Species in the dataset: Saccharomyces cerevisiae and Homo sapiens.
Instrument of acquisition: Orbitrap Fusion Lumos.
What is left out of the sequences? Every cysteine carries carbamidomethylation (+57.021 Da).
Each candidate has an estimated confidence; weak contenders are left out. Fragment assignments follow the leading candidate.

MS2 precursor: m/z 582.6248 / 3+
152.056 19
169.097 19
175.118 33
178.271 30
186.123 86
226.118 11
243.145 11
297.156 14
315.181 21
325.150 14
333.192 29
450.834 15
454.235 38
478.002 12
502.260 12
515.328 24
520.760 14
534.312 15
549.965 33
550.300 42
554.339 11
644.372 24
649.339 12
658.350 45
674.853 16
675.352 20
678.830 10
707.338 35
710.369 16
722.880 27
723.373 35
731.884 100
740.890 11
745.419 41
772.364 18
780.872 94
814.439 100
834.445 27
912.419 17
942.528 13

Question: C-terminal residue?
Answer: Arginine, i.e. R.

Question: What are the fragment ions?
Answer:
  169.10 b2-NH3
  175.12 y1
  186.12 b2
  243.15 int. NK
  315.18 b3-H2O
  333.19 b3
  515.33 y4
  520.76 y8++
  549.97 precursor-H3PO4+++
  550.30 precursor-H3PO4+++ isotope
  644.37 y5
  658.35 y12-H3PO4++
  678.83 y11++
  707.34 y12++
  731.88 y13-H3PO4++
  745.42 y6
  772.36 y13-NH3++
  780.87 y13++
  814.44 y7-H3PO4
  834.45 b8
  912.42 y7
  942.53 y8-H3PO4

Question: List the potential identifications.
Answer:
  GKFGTTNKS(ph)TENLLR (confidence 90%)
  GKFGTTNKST(ph)ENLLR (confidence 10%)

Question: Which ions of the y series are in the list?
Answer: y1, y4, y5, y6, y7, y8, y11, y12 and y13.

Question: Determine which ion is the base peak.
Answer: Peak at m/z 731.884, assigned y13-H3PO4++: the last 13 residues (FGTTNKSTENLLR), charge 2+ after loss of phosphoric acid.

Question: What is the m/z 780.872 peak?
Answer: m/z 780.872 is y13++: the last 13 residues (FGTTNKSTENLLR), charge 2+.

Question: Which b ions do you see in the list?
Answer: b2, b3 and b8.